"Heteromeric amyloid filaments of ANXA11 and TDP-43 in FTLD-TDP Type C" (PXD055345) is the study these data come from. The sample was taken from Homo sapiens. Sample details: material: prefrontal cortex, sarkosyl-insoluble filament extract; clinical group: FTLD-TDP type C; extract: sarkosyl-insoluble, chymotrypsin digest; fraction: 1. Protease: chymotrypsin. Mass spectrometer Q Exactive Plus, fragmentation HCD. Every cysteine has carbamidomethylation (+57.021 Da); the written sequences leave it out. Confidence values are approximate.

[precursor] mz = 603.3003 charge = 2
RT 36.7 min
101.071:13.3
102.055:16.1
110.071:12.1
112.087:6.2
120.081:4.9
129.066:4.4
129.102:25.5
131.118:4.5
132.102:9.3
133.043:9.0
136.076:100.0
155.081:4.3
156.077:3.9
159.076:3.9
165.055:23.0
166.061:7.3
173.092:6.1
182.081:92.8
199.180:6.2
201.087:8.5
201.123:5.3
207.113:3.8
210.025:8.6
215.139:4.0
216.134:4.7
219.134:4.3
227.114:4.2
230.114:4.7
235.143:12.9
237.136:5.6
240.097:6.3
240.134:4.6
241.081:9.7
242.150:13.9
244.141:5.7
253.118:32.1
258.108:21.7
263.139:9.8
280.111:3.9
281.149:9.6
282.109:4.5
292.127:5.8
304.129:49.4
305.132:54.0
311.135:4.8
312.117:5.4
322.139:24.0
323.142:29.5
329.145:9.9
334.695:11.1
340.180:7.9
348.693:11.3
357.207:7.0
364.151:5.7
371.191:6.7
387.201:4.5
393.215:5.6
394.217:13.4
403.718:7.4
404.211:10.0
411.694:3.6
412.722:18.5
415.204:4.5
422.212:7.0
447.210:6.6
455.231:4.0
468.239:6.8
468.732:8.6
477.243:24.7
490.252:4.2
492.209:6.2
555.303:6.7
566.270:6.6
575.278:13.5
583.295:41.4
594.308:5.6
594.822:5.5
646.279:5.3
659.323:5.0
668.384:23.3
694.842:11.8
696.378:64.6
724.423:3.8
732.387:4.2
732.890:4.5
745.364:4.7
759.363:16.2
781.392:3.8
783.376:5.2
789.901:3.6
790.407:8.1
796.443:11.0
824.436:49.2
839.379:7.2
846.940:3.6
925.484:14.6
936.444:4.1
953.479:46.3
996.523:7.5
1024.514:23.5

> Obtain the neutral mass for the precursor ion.
With 1.00728 as the proton mass, (m/z − 1.00728) × 2 = 1204.586 Da.

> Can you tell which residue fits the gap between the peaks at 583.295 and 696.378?
They sit 113.083 apart, and that matches leucine or isoleucine (L/I) (residue mass 113.084).

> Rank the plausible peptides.
1. SRNGPALQEAY [firm]

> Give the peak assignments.
Imm-Y	136.076
y1	182.081
b7	696.378
b8	824.436
b9	953.479
b6	583.295
y2	253.118
b9(2+)	477.243
b10	1024.514
a7	668.384
int. QE	258.108
b8(2+)	412.722
Imm-E	102.055
a9	925.484
int. LQ	242.150
Imm-Q	101.071
b7(2+)	348.693
a8	796.443
b8-17(2+)	404.211
int. QEA	329.145
b9-17(2+)	468.732
int. EA	201.087
b7-17(2+)	340.180
a10	996.523
b8-18(2+)	403.718
b9-18(2+)	468.239
int. LQE	371.191
a6	555.303
b6-17	566.270
int. QE-18	240.097
Imm-R-17	112.087
y4-18	492.209
int. EA-28	173.092
y3-18	364.151
b2	244.141
int. QEA-18	311.135
int. QE-28	230.114
b4	415.204
int. GP	155.081
b2-17	227.114
b9-17	936.444

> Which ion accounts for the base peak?
For m/z 136.076, the assignment is Imm-Y: the immonium ion of tyrosine.